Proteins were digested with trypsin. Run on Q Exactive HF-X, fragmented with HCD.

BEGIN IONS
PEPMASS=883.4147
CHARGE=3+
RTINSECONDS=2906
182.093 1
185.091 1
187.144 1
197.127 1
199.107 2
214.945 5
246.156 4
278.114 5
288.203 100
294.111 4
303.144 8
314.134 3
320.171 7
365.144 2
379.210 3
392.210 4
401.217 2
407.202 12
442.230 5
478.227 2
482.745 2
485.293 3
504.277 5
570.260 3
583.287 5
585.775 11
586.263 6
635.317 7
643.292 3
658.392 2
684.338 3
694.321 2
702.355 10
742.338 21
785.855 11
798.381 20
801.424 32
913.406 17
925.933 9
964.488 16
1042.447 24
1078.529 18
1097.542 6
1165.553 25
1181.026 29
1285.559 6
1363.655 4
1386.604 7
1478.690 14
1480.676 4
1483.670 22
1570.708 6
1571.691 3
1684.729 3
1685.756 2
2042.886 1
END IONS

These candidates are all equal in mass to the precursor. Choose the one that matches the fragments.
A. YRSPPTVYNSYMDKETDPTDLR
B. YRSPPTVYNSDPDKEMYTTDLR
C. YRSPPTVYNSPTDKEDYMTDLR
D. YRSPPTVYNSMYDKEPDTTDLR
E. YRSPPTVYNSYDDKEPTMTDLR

YRSPPTVYNSPTDKEDYMTDLR (C).

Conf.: confident, 99%
Labelled peaks:
- y2, 288.203
- y4, 504.277
- y5, 635.317
- y6, 798.381
- y7, 913.406
- y8, 1042.447
- y9(2+), 585.775
- y10, 1285.559
- y10(2+), 643.292
- y11, 1386.604
- y12, 1483.670
- y12(2+), 742.338
- y13, 1570.708
- y13(2+), 785.855
- y14, 1684.729
- b2, 320.171
- b3, 407.202
- b6, 702.355
- b7, 801.424
- b7(2+), 401.217
- b8, 964.488
- b8(2+), 482.745
- b9, 1078.529
- b10, 1165.553
- b10(2+), 583.287
- b12, 1363.655
- b13, 1478.690
- b16(2+), 925.933
- b20(2+), 1181.026
- b2-NH3, 303.144
- b6-H2O, 684.338
- b7-H2O(2+), 392.210
- a3, 379.210
- SP internal, 185.091
- PT internal, 199.107
- YN internal, 278.114
- PTD internal, 314.134
- YNS internal, 365.144
- PTDK internal, 442.230
- TVYN internal, 478.227